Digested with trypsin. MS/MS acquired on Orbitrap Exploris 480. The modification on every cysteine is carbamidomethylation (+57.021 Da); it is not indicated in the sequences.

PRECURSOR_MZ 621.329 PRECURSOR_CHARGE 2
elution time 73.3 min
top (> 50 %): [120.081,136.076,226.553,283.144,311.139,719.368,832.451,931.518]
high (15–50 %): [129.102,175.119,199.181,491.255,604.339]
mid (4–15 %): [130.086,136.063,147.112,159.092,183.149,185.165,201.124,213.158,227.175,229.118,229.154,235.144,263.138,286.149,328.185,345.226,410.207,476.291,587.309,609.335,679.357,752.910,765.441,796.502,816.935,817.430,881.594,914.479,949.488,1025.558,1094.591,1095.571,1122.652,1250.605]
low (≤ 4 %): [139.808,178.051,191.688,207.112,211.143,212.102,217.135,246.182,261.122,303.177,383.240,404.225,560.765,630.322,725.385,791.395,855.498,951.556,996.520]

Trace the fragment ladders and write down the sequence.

For precursor m/z 621.329 and charge 2+: neutral mass 1240.643 Da.

y ladder from the C-terminus, baseline water + proton = 19.018:
y1 175.119: +156.101 = R
y2 303.177: +128.058 = Q
y3 404.225: +101.048 = T
y4 491.255: +87.030 = S
y5 604.339: +113.084 = L/I
y6 719.368: +115.029 = D
y7 832.451: +113.083 = L/I
y8 931.518: +99.067 = V
y9 1094.591: +163.073 = Y
The whole peptide (MH+) lies 147.06 above the last y ion, matching F

The b ladder begins at 1.007 (a proton) and is read from the N-terminus:
b2 311.139: +310.132 = a gap, perhaps F + Y
b3 410.207: +99.068 = V

Matched peptide: FYVLDISTQR. Calculated mass: 1240.645 Da. The mass differences alone cannot distinguish L from I.

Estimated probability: 0.99
Ions assigned:
m/z 283.144: a2
m/z 136.076: Imm-Y
m/z 832.451: y7
m/z 120.081: Imm-F
m/z 311.139: b2
m/z 931.518: y8
m/z 719.368: y6
m/z 604.339: y5
m/z 175.119: y1
m/z 491.255: y4
m/z 410.207: b3
m/z 185.165: internal VL-CO
m/z 263.138: internal YV
m/z 235.144: internal YV-CO
m/z 201.124: internal IS
m/z 1094.591: y9
m/z 229.118: internal LD
m/z 213.158: internal VL
m/z 328.185: internal VLD
m/z 286.149: y2-NH3
m/z 587.309: y5-NH3
m/z 404.225: y3
m/z 303.177: y2